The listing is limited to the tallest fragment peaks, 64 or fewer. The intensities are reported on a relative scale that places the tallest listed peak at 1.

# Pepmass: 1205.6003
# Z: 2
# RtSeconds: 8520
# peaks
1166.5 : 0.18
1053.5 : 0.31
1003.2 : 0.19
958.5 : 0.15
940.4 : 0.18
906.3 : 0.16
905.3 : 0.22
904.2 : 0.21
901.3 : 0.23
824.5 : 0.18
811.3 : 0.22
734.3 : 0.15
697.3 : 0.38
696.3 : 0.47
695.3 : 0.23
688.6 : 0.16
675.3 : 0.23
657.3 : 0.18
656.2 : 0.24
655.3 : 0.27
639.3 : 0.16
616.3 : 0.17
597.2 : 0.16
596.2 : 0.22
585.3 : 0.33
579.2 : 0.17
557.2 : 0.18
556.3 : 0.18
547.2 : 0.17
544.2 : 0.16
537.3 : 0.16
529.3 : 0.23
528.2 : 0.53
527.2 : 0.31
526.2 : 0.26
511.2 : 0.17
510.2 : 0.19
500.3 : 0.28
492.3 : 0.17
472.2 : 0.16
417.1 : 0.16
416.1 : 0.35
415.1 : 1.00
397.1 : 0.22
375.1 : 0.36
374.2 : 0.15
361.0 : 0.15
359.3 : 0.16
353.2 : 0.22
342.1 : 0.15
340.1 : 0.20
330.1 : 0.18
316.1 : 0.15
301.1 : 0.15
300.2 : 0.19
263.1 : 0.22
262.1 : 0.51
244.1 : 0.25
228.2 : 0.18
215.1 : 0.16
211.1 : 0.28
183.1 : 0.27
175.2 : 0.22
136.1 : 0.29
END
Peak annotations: {"y1 +R": 175.2, "y4 +GFL": 492.3, "y5 +F": 639.3, "y6 +G": 696.3, "y7 +D": 811.3, "b3 +(+26.02)-SGE": 300.2, "b4 +D": 415.1, "b5 +I": 528.2, "b6 +F": 675.3, "b9 +GDG": 904.2, "b4-H2O": 397.1, "b5-H2O": 510.2, "a5": 500.3, "b4 M+1": 416.1, "b5 M+1": 529.3}
Call: (+26.02)-SGEDIFGDGVLEILQDGFGFLR [fairly high, 90%]
Calculated monoisotopic mass: 2409.1852 Da
Intensity explained: 31%
Bond coverage: 10 of 21
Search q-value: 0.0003
Measured neutral mass: 2409.186 Da
Order not shown by the fragments: S1-E3, G7-G9, V10-Q15, G19-L21

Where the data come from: Species of origin: Salmonella phage SPN3US. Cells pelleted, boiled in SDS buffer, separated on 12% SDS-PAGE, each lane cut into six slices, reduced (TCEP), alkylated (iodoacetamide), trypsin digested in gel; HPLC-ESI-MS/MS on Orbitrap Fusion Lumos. Experimental condition: material: cells; medium: M9CA medium with glucose. Protease: trypsin. MS used: Orbitrap Fusion Lumos. Fragment tolerance: 0.5 m/z.